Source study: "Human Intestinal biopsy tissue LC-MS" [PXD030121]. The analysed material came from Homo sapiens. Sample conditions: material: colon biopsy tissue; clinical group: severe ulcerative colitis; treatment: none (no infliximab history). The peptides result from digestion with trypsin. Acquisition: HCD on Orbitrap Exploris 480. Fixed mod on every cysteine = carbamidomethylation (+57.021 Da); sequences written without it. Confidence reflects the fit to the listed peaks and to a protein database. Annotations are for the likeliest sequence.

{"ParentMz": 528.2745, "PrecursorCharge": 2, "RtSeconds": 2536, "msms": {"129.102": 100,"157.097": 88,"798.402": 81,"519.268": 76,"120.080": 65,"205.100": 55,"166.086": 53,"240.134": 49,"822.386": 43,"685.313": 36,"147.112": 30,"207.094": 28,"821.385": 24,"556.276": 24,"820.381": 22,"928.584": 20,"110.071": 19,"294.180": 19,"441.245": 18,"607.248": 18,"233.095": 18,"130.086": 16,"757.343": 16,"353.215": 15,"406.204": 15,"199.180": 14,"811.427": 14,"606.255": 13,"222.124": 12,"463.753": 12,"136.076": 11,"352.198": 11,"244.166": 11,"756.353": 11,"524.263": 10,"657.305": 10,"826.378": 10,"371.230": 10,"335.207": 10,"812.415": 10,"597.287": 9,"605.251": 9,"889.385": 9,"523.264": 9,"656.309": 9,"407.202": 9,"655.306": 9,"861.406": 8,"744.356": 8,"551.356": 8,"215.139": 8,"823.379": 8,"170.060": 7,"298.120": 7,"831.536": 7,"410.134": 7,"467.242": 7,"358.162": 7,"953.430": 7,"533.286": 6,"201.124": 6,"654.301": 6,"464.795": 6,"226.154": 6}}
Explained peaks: 129.102 y(1)-H2O, 798.402 y(6), 519.268 precursor-H2O++, 120.080 imm(F), 240.134 b(2)-H2O, 685.313 y(5), 147.112 y(1), 556.276 y(4), 294.180 y(2), 441.245 y(3), 130.086 y(1)-NH3, 353.215 b(3)-H2O, 463.753 y(7)++, 371.230 b(3), 597.287 b(5)-H2O, 744.356 b(6)-H2O, 358.162 internal LED
Assignment: EKLEDFFK
Confidence: 0.99
Formula: C50H74N10O15 | Mass error: +0.9 ppm | Intensity explained: 44% | Bonds covered: 7 of 7 | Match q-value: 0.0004 | From protein: Sorting nexin-6 (SNX6, Q9UNH7) | Protein positions: 182-189 | Organism: Homo sapiens | Precursor neutral mass: 1054.534 Da | Order not shown by the fragments: none